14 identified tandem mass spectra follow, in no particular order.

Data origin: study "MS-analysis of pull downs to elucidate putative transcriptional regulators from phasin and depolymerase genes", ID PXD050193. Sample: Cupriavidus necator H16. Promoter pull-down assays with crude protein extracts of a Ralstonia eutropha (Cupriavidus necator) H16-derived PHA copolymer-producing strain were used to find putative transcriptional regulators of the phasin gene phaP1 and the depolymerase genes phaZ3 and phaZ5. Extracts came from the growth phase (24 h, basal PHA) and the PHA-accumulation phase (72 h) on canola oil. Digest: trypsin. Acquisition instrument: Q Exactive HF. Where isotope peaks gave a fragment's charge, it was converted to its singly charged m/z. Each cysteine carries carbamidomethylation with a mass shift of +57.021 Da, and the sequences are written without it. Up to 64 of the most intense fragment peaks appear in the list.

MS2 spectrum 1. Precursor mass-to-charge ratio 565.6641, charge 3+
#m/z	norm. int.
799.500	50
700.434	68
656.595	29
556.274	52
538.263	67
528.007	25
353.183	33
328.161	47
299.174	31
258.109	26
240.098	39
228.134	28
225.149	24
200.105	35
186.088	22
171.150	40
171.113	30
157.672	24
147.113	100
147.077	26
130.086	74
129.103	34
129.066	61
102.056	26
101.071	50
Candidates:
1. EQLNAIGAVVAQQLLK (fairly confident)
Calculated mass: 1693.9727 Da
Matched intensity: 81%
Cleavages seen: 5 of 15
From protein: Conserved hypothetical transmembrane protein (H16_B2538, Q0JY54)
Protein's organism: Cupriavidus necator
Order not shown by the fragments: E1-Q2, L3-A5, I6-V9, A11-L15
Marked peaks:
101.071	immonium Q
102.056	a1
129.066	internal-GA
129.103	y1-18
130.086	y1-17
147.113	y1
171.113	internal-IG
186.088	internal-NA
200.105	internal-AQ
228.134	internal-LN
240.098	b2-18
258.109	b2
328.161	internal-AQQ
353.183	b3-18
538.263	b5-18
556.274	b5
700.434	y6
799.500	y7

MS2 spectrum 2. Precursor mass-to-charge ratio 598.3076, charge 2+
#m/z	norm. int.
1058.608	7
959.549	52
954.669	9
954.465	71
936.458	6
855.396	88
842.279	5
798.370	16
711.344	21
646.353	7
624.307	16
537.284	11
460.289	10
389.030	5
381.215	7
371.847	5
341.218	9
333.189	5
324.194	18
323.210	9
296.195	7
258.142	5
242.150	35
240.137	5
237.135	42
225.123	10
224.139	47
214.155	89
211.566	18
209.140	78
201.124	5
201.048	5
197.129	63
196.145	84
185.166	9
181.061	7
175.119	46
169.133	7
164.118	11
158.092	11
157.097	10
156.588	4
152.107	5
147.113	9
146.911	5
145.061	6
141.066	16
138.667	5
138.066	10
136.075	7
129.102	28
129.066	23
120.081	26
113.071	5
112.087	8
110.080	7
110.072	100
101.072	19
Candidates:
1. QLVGSSSGFSAR (confident)
Calculated mass: 1194.5993 Da
Matched intensity: 49%
Cleavages seen: 8 of 11
From protein: Antitoxin (E6A55_33145, A0AAF1D5E8)
Protein's organism: Cupriavidus necator
Order not shown by the fragments: Q1-L2, G8-F9, S10-A11
Marked peaks:
101.072	a1
112.087	immonium R-17
120.081	immonium F
129.102	internal-VG-28
145.061	internal-GS
157.097	internal-VG
158.092	y1-17
175.119	y1
214.155	a2
224.139	b2-18
225.123	b2-17
242.150	b2
323.210	b3-18
324.194	b3-17
333.189	y3
341.218	b3
381.215	b4-17
537.284	y5
624.307	y6
711.344	y7
798.370	y8
855.396	y9
936.458	y10-18
954.465	y10

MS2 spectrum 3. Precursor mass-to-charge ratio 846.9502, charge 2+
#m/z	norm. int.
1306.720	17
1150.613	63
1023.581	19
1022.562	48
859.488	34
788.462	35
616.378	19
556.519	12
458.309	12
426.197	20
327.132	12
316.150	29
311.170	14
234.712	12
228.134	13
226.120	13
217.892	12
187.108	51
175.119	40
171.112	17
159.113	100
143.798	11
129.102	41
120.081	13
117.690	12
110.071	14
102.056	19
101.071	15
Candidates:
1. SVEAGVQYATASAGLLR (confident)
Calculated mass: 1691.8842 Da
Matched intensity: 70%
Cleavages seen: 9 of 16
Order not shown by the fragments: S1-V2, G5-V6, Y8-A9, T10-A11, S12-A13, G14-L16
Marked peaks:
101.071	immonium Q
102.056	immonium E
159.113	a2
171.112	internal-GL
175.119	y1
187.108	b2
228.134	internal-VQ
316.150	b3
426.197	b5-18
458.309	y4
616.378	y6
788.462	y8
1022.562	y10
1150.613	y11
1306.720	y13

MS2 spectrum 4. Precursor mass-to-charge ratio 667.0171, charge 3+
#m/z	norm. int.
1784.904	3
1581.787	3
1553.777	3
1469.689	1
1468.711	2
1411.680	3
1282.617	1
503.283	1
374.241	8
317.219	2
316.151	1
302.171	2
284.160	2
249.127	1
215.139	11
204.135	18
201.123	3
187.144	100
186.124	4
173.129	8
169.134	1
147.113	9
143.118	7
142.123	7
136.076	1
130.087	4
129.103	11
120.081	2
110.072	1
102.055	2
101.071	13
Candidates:
1. TISLDEGPRPETSLEGLGK (fairly confident)
Calculated mass: 1998.0269 Da
Matched intensity: 80%
Cleavages seen: 7 of 18
Order not shown by the fragments: T1-I2, L4-L14
Marked peaks:
102.055	immonium E
129.103	y1-18
130.087	y1-17
147.113	y1
173.129	internal-IS-28
186.124	y2-18
187.144	a2
201.123	internal-IS
204.135	y2
215.139	b2
284.160	b3-18
302.171	b3
316.151	internal-SLD
317.219	y3
374.241	y4
503.283	y5
1784.904	y17

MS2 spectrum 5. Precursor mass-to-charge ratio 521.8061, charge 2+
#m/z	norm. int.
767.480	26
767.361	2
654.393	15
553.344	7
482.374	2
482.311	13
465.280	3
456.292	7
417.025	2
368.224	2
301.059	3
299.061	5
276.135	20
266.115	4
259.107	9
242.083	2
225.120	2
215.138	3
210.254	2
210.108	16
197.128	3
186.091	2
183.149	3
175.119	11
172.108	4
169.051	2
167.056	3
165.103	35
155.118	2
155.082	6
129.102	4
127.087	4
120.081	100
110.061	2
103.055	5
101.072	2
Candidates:
1. FQLTAPPLR (confident)
Calculated mass: 1041.5971 Da
Matched intensity: 63%
Cleavages seen: 5 of 8
From protein: Cyclase family protein (H16_B0964, Q0K2L9)
Protein's organism: Cupriavidus necator
Order not shown by the fragments: F1-Q2, P6-L8
Marked peaks:
101.072	immonium Q
120.081	immonium F
175.119	y1
197.128	internal-LT-18
215.138	internal-LT
259.107	b2-17
276.135	b2
465.280	y4-17
482.311	y4
553.344	y5
654.393	y6
767.480	y7

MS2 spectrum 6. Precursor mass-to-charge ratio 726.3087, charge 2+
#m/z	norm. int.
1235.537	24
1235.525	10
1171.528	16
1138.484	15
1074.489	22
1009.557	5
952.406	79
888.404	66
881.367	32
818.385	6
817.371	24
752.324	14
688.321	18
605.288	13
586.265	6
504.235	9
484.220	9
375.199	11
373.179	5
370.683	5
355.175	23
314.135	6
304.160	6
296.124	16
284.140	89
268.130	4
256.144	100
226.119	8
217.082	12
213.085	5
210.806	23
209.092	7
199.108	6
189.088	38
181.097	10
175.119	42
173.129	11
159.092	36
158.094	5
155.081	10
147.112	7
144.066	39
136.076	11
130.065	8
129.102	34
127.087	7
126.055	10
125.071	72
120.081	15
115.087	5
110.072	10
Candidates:
1. DTPWAEM[+15.9949]TEAER (confident)
Calculated mass: 1450.6035 Da
Matched intensity: 48%
Cleavages seen: 9 of 11
From protein: UvrABC system protein A (uvrA2, Q0K0W6)
Protein's organism: Cupriavidus necator
Order not shown by the fragments: D1-T2, T8-E9
Marked peaks:
158.094	y1-17
159.092	immonium W
175.119	y1
189.088	a2
217.082	b2
296.124	b3-18
304.160	y2
314.135	b3
355.175	internal-PWA
375.199	y3
484.220	internal-PWAE
605.288	y5
688.321	y6-64
752.324	y6
817.371	y7-64
881.367	y7
888.404	y8-64
952.406	y8
1074.489	y9-64
1138.484	y9
1235.537	y10

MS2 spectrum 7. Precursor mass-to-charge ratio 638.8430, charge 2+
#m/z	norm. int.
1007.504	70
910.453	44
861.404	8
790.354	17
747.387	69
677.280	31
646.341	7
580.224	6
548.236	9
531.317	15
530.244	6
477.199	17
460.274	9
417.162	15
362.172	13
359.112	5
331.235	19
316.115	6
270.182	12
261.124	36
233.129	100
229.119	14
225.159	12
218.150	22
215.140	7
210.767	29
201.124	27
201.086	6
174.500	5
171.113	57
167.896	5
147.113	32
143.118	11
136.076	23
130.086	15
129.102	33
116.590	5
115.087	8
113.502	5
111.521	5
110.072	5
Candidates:
1. LGVPYTDAEIAK (confident)
Calculated mass: 1275.6711 Da
Matched intensity: 83%
Cleavages seen: 10 of 11
From protein: Cbb3-type cytochrome oxidase, monoheme subunit II (ccoO, Q0K9A7)
Protein's organism: Cupriavidus necator
Order not shown by the fragments: L1-G2
Marked peaks:
129.102	y1-18
130.086	y1-17
136.076	immonium Y
143.118	a2
147.113	y1
171.113	b2
201.086	internal-AE
201.124	y2-17
218.150	y2
233.129	internal-PY-28
261.124	internal-PY
270.182	b3
316.115	internal-DAE
331.235	y3
362.172	internal-PYT
417.162	internal-TDAE
460.274	y4
477.199	internal-PYTD
531.317	y5
548.236	internal-PYTDA
646.341	y6
677.280	internal-PYTDAE
747.387	y7
910.453	y8
1007.504	y9

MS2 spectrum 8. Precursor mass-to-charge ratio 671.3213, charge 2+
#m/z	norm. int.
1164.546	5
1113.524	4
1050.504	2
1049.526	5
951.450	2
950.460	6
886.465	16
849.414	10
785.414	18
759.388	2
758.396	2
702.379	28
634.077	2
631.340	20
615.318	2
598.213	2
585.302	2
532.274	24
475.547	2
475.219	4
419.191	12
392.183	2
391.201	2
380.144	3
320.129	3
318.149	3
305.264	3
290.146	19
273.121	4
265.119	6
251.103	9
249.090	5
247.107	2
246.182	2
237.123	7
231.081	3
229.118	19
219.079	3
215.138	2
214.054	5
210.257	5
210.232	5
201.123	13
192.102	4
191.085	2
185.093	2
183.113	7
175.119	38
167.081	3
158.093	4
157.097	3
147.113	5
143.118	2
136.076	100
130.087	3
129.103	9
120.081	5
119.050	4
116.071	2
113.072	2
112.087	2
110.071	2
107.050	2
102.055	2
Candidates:
1. LDYTM[+15.9949]AVIEDR (confident)
Calculated mass: 1340.6282 Da
Matched intensity: 78%
Cleavages seen: 9 of 10
From protein: Membrane protein (H16_A0993, Q0KCY5)
Protein's organism: Cupriavidus necator
Order not shown by the fragments: L1-D2
Marked peaks:
102.055	immonium E
112.087	immonium R-17
136.076	immonium Y
158.093	y1-17
175.119	y1
191.085	internal-M[+15.9949]A-28
201.123	a2
219.079	internal-M[+15.9949]A
229.118	b2
231.081	internal-TM[+15.9949]-18
237.123	internal-YT-28
247.107	internal-YT-18
249.090	internal-TM[+15.9949]
265.119	internal-YT
273.121	y2-17
290.146	y2
318.149	internal-M[+15.9949]AV
320.129	internal-TM[+15.9949]A
380.144	internal-DYT
392.183	b3
419.191	y3
475.219	b4-18
532.274	y4
631.340	y5
702.379	y6
785.414	y7-64
849.414	y7
886.465	y8-64
950.460	y8
1049.526	y9-64
1113.524	y9

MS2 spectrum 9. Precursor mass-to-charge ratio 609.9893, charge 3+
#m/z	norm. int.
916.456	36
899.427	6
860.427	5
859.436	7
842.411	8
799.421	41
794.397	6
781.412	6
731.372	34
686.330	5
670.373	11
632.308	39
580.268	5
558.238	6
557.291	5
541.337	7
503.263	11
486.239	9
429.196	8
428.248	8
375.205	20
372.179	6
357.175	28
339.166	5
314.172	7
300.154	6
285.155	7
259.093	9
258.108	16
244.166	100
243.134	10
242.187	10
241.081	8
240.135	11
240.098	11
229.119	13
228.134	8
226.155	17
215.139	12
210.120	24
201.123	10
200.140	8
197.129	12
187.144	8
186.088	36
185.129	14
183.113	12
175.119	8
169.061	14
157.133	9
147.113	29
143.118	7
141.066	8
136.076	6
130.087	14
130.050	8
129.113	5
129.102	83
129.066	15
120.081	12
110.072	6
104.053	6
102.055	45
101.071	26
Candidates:
1. LKADLEEIGQVEQMPK (confident)
Calculated mass: 1826.9448 Da
Matched intensity: 78%
Cleavages seen: 13 of 15
From protein: Translation initiation factor IF-3 (infC, A0AAE5ZCV1)
Protein's organism: Cupriavidus necator
Order not shown by the fragments: L1-K2, A3-D4
Marked peaks:
101.071	immonium Q
102.055	immonium E
104.053	immonium M
129.102	y1-18
130.087	y1-17
147.113	y1
186.088	internal-GQ
200.140	internal-KA
201.123	internal-DL-28
215.139	internal-LE-28
226.155	y2-18
228.134	internal-QV
229.119	internal-DL
240.098	internal-EQ-18
241.081	internal-EE-18
242.187	b2
243.134	internal-LE
244.166	y2
258.108	internal-EQ
259.093	internal-EE
285.155	internal-GQV
300.154	internal-ADL
339.166	internal-QVE-18
357.175	internal-QVE
372.179	internal-LEE
375.205	y3
428.248	b4
429.196	internal-ADLE
486.239	y4-17
503.263	y4
541.337	b5
632.308	y5
670.373	b6
731.372	y6
781.412	b7-18
799.421	b7
842.411	y7-17
859.436	y7
899.427	y8-17
916.456	y8

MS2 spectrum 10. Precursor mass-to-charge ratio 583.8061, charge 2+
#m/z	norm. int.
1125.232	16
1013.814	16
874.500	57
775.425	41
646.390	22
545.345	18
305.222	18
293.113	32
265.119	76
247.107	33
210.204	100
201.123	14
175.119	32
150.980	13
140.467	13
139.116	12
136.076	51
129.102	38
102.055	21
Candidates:
1. EYVETKLER (confident)
Calculated mass: 1165.5979 Da
Matched intensity: 56%
Cleavages seen: 5 of 8
From protein: Ribosome hibernation promoting factor (hpf, P28613)
Protein's organism: Cupriavidus necator
Order not shown by the fragments: E1-Y2, K6-E8
Marked peaks:
102.055	a1
136.076	immonium Y
175.119	y1
265.119	a2
293.113	b2
545.345	y4
646.390	y5
775.425	y6
874.500	y7

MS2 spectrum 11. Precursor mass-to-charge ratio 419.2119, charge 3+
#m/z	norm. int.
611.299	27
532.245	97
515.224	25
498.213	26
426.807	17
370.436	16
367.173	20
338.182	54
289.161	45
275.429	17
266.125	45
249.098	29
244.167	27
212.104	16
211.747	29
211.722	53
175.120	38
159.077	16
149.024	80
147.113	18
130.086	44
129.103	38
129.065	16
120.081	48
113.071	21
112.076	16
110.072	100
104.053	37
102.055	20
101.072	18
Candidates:
1. HQTMLINENR (confident)
Calculated mass: 1254.6139 Da
Matched intensity: 50%
Cleavages seen: 7 of 9
From protein: Probable Fe(2+)-trafficking protein (H16_A2344, Q0K981)
Protein's organism: Cupriavidus necator
Order not shown by the fragments: H1-Q2, N7-E8
Marked peaks:
101.072	immonium Q
102.055	immonium E
104.053	immonium M
110.072	immonium H
175.120	y1
249.098	b2-17
266.125	b2
289.161	y2
367.173	b3
498.213	b4
515.224	y4-17
532.245	y4
611.299	b5

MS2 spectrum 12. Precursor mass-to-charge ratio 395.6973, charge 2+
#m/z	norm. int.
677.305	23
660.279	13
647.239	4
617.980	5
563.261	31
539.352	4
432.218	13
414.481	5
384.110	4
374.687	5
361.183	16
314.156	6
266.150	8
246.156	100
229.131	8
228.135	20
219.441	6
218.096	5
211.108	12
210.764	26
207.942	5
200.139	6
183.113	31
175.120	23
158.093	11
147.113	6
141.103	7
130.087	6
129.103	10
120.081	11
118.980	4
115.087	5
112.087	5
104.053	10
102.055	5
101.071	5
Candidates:
1. LNMADAR (confident)
Calculated mass: 789.3803 Da
Matched intensity: 62%
Cleavages seen: 6 of 6
From protein: Probable Fe(2+)-trafficking protein (H16_A2344, Q0K981)
Protein's organism: Cupriavidus necator
Order not shown by the fragments: none
Marked peaks:
104.053	immonium M
112.087	immonium R-17
158.093	y1-17
175.120	y1
200.139	a2
211.108	b2-17
228.135	b2
229.131	y2-17
246.156	y2
361.183	y3
432.218	y4
563.261	y5
660.279	y6-17
677.305	y6

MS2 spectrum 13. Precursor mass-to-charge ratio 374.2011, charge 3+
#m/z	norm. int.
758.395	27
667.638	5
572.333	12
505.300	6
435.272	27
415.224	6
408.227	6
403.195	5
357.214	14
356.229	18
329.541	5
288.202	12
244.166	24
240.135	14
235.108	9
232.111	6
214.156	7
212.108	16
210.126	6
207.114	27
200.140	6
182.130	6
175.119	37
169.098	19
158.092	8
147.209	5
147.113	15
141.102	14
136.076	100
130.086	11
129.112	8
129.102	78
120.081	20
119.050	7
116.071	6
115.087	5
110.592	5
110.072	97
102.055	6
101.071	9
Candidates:
1. KYAGEHFLR (confident)
Calculated mass: 1119.5825 Da
Matched intensity: 56%
Cleavages seen: 6 of 8
From protein: Fructose-1,6-bisphosphate aldolase (fba, Q0KE54)
Protein's organism: Cupriavidus necator
Order not shown by the fragments: K1-Y2, G4-E5
Marked peaks:
102.055	immonium E
110.072	immonium H
120.081	immonium F
129.112	immonium R
136.076	immonium Y
158.092	y1-17
175.119	y1
207.114	internal-YA-28
235.108	internal-YA
288.202	y2
403.195	b4-17
415.224	y7^2
435.272	y3
572.333	y4
758.395	y6

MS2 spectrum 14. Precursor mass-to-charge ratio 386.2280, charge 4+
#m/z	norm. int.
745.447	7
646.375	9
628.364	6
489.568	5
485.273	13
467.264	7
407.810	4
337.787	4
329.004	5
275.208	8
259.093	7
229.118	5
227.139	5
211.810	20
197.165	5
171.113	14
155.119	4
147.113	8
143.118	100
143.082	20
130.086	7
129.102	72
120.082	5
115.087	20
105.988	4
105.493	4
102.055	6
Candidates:
1. GIDKAVAAAVEELKK (fairly confident)
Calculated mass: 1540.8825 Da
Matched intensity: 83%
Cleavages seen: 6 of 14
From protein: Chaperonin GroEL (groEL, Q0KDR7)
Protein's organism: Cupriavidus necator
Order not shown by the fragments: G1-I2, D3-A5, V6-A9, E11-L13
Marked peaks:
102.055	immonium E
115.087	internal-AA-28
129.102	y1-18
130.086	y1-17
143.082	internal-AA
143.118	a2
147.113	y1
171.113	b2
229.118	internal-ID
259.093	internal-EE
275.208	y2
467.264	b5-18
485.273	b5
628.364	y5-18
646.375	y5
745.447	y6